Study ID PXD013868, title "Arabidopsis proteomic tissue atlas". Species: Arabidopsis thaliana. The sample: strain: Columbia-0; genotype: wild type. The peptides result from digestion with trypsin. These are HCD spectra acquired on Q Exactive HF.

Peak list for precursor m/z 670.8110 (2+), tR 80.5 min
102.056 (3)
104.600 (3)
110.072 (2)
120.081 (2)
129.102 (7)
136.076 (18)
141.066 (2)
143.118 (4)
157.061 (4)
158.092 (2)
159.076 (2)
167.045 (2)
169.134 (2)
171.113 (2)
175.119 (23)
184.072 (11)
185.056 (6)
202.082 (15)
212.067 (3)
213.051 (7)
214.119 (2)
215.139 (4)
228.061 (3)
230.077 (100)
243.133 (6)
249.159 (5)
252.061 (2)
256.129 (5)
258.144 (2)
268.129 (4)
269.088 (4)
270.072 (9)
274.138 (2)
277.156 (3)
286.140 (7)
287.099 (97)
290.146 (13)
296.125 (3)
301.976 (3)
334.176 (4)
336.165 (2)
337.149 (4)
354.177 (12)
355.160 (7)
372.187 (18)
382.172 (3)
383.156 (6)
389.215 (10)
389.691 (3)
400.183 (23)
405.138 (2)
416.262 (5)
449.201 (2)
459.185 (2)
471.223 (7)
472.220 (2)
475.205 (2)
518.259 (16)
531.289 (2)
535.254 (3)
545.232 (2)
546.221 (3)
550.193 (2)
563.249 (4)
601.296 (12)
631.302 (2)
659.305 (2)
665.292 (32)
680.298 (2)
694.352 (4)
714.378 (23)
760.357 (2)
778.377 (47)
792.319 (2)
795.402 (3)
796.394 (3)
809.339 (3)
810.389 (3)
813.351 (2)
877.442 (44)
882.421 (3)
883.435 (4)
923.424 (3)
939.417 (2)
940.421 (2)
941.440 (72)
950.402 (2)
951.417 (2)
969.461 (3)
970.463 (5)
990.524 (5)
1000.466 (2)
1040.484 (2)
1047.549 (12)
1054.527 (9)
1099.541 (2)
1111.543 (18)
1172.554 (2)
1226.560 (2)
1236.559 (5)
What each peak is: 175.119 (y1 +R), 290.146 (y2 +D), 389.215 (y3 +V), 518.259 (y4 +E), 665.292 (y5 +M(+15.99)), 778.377 (y6 +L), 389.691 (y6++), 941.440 (y7 +Y), 471.223 (y7++), 1054.527 (y8 +L), 1111.543 (y9 +G), 230.077 (b2 +ND), 287.099 (b3 +G), 400.183 (b4 +L), 563.249 (b5 +Y), 158.092 (y1-NH3), 372.187 (y3-NH3), 601.296 (y5-CH4SO), 714.378 (y6-CH4SO), 877.442 (y7-CH4SO), 923.424 (y7-H2O), 990.524 (y8-CH4SO), 1047.549 (y9-CH4SO), 212.067 (b2-H2O), 213.051 (b2-NH3), 269.088 (b3-H2O), 270.072 (b3-NH3), 382.172 (b4-H2O), 383.156 (b4-NH3), 545.232 (b5-H2O), 546.221 (b5-NH3), 659.305 (b6-NH3), 202.082 (a2), 535.254 (a5), 143.118 (GL-CO internal), 171.113 (GL internal), 249.159 (LY-CO internal), 277.156 (LY internal), 286.140 (DGL internal), 334.176 (GLY internal), 449.201 (DGLY internal), 102.056 (immonium E), 136.076 (immonium Y)
Peptide: NDGLYLM(+15.99)EVDR
ID confidence: 99%
Molecular formula: C56H89N15O21S; Calculated monoisotopic mass: 1339.6078 Da; Mass error: -0.3 ppm; Share of listed intensity explained: 79%; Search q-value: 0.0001; Neutral mass: 1339.607 Da
Probable second peptide in the scan: QHEGDLEASASSTYDLQR, 3+, precursor 669.64. Ions: 416.262 (y3), 531.289 (y4), 680.298 (b6), 694.352 (y5), 795.402 (y6), 809.339 (b7), 969.461 (y8)